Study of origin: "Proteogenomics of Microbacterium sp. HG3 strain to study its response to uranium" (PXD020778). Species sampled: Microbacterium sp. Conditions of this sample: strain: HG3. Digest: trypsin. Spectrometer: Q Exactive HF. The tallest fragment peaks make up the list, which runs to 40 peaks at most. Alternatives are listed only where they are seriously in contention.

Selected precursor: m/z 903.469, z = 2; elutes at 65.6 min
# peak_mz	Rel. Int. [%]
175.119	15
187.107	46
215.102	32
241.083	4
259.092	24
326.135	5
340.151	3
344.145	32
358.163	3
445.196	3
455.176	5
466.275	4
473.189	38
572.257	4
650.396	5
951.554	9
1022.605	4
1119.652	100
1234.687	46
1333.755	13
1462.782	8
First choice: DVEEVDPASTLALYKR
Estimated probability: 99%
PTMs: none; Intensity explained: 100%; Backbone bonds with an ion: 10 of 15; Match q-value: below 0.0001; Measured neutral mass: 1804.923 Da; Order taken from the database: D1-V2, S9-L11, A12-L13, Y14-K15
Assignments: y1 (175.119), a2 (187.107), b2 (215.102), int. EE-H2O (241.083), int. EE (259.092), b3-H2O (326.135), int. VEE-H2O (340.151), b3 (344.145), int. VEE (358.163), a4 (445.196), b4-H2O (455.176), y3 (466.275), b4 (473.189), b5 (572.257), y5 (650.396), y8 (951.554), y9 (1022.605), y10 (1119.652), y11 (1234.687), y12 (1333.755), y13 (1462.782)